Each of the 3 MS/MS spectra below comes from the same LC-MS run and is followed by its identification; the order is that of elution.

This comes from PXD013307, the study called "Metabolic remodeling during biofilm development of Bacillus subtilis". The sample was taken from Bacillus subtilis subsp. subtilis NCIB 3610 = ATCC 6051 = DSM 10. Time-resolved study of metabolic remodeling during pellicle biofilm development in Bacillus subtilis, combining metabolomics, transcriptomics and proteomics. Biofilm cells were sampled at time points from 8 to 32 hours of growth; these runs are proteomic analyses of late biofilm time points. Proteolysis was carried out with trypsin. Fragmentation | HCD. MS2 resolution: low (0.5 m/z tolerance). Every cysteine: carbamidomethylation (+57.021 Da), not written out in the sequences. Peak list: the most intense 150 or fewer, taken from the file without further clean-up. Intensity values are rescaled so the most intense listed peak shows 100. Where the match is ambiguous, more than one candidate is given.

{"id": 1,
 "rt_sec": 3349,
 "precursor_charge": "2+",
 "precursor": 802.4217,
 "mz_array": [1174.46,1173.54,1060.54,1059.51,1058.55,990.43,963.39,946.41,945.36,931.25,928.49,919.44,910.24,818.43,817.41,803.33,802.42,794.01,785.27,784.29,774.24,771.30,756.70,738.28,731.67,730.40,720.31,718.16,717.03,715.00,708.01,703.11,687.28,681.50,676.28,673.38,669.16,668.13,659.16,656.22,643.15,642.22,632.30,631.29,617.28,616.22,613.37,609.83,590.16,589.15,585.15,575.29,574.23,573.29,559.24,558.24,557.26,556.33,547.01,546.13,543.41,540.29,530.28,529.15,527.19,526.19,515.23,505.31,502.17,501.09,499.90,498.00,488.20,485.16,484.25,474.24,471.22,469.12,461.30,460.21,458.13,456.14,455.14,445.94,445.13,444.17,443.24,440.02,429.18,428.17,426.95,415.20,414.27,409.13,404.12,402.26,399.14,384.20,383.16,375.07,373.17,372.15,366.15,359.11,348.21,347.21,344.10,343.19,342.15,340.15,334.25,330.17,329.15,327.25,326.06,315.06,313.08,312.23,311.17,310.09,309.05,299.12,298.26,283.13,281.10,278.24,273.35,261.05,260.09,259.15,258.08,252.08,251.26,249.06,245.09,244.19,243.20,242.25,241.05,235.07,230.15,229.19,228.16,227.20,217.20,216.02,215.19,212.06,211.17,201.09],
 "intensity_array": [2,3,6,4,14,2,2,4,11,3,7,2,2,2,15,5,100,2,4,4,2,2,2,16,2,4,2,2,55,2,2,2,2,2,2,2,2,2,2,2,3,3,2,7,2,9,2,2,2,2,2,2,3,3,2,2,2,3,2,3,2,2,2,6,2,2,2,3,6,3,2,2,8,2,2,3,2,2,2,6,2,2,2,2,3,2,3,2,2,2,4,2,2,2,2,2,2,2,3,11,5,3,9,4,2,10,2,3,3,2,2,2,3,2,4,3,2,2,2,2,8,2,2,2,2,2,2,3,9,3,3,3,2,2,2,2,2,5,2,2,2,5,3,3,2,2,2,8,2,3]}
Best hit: GNPGGYLQSVEEILK
Estimated probability: 0.99
Lower-ranked matches: none
PTMs: none | Precursor error: +2.2 ppm | Explained intensity: 30% | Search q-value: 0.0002
Fragment assignments: 717.03 -> y(13)++ | 817.41 -> y(7) | 1058.55 -> y(9) | 945.36 -> y(8) | 260.09 -> y(2) | 366.15 -> b(5)-NH3 | 309.05 -> b(4)-NH3 | 631.29 -> y(5) | 928.49 -> y(8)-NH3 | 502.17 -> y(4) | 529.15 -> b(6)-NH3 | 373.17 -> y(3) | 1059.51 -> y(9) M+1 | 730.40 -> y(6) | 946.41 -> y(8) M+1 | 326.06 -> b(4) | 546.13 -> b(6) | 252.08 -> b(3)-NH3 | 383.16 -> b(5) | 642.22 -> b(7)-NH3 | 632.30 -> y(5) M+1 | 818.43 -> y(7) M+1 | 530.28 -> b(6)-NH3 M+1 | 484.25 -> y(4)-H2O | 241.05 -> a(3)

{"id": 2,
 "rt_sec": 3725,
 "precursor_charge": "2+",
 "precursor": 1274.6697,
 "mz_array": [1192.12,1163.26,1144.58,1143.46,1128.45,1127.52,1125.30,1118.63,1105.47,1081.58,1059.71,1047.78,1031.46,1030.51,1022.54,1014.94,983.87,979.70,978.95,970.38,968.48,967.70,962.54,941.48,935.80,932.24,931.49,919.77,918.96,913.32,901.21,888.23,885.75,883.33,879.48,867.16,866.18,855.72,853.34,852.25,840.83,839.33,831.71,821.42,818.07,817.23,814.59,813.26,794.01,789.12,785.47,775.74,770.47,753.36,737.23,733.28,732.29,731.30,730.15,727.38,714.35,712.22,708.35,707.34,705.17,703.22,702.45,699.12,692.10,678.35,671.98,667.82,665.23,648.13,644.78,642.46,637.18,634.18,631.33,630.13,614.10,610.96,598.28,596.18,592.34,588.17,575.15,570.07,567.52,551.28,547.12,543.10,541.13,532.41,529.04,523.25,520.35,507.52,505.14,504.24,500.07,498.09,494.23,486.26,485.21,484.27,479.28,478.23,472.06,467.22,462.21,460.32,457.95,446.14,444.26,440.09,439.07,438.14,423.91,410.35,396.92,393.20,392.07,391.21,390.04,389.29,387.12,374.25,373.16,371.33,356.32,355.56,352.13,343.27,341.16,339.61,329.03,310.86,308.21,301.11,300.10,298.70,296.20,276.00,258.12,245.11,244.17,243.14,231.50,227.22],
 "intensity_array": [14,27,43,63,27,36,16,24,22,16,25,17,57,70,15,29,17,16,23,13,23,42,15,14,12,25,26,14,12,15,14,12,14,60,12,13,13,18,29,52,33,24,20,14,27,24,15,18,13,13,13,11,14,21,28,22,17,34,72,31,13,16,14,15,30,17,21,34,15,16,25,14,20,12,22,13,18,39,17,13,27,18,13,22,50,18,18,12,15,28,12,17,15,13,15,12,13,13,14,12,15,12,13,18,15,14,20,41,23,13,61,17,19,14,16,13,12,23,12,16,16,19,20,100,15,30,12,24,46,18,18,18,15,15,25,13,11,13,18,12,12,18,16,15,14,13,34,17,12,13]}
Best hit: (-17.03)-QLAPSLHSNVLNPNIDFLNSPFK
Estimated probability: 0.99
Lower-ranked matches: none
PTMs: cyclisation to pyroglutamate on the N-terminus | Precursor error: +5.0 ppm | Explained intensity: 28% | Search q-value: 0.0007
Fragment assignments: 391.21 -> y(3) | 730.15 -> b(7) | 1030.51 -> b(10) | 1143.46 -> b(11) | 462.21 -> b(5)-H2O | 1031.46 -> b(10) M+1 | 852.25 -> y(7) | 592.34 -> y(5) | 373.16 -> y(3)-H2O | 1144.58 -> b(11) M+1 | 967.70 -> y(8) | 478.23 -> y(4) | 1127.52 -> y(20)++ | 731.30 -> b(7) M+1 | 705.17 -> y(6) | 853.34 -> y(7) M+1 | 931.49 -> b(9) | 392.07 -> y(3) M+1 | 296.20 -> b(3) | 913.32 -> b(9)-H2O

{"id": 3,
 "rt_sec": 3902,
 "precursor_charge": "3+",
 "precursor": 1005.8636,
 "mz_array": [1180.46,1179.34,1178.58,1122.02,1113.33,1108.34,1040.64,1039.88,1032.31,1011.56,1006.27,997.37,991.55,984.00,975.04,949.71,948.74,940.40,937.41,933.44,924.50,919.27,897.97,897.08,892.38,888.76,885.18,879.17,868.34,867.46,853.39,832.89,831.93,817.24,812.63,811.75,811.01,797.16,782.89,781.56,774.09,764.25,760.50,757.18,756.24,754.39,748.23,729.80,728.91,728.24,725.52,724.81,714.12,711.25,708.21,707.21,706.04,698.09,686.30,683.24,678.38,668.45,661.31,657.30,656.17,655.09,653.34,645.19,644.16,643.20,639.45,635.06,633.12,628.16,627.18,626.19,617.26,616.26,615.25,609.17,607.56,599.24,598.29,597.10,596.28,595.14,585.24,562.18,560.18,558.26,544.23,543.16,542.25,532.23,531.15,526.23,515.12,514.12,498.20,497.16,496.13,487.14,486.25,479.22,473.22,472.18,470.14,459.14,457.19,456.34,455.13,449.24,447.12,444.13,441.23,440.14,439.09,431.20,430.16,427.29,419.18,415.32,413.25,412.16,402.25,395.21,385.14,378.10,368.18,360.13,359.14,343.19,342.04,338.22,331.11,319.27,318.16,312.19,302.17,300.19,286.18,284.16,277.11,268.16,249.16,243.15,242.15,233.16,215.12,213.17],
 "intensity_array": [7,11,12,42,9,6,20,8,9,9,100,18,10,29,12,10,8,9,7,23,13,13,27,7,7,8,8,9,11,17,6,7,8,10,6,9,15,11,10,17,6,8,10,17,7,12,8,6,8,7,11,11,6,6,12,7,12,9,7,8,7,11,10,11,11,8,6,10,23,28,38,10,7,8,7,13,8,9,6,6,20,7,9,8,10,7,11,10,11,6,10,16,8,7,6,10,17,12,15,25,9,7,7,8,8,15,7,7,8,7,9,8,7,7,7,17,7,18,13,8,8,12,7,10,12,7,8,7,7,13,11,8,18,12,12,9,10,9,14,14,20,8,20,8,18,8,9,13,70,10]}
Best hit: TLAGNGFLYLTAPDELAEKAEQSHLLTL
Estimated probability: 0.99
Lower-ranked matches: none
PTMs: none | Precursor error: +3.0 ppm | Explained intensity: 19% | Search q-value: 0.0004
Fragment assignments: 215.12 -> b(2) | 1122.02 -> y(20)++ | 984.00 -> y(18)++ | 643.20 -> b(7)-H2O | 897.97 -> y(16)++ | 497.16 -> b(6)-NH3 | 933.44 -> y(17)++ | 286.18 -> b(3) | 233.16 -> y(2) | 514.12 -> b(6) | 661.31 -> b(7) | 596.28 -> y(5) | 940.40 -> y(8) | 1011.56 -> y(9) | 457.19 -> b(5) | 937.41 -> b(9)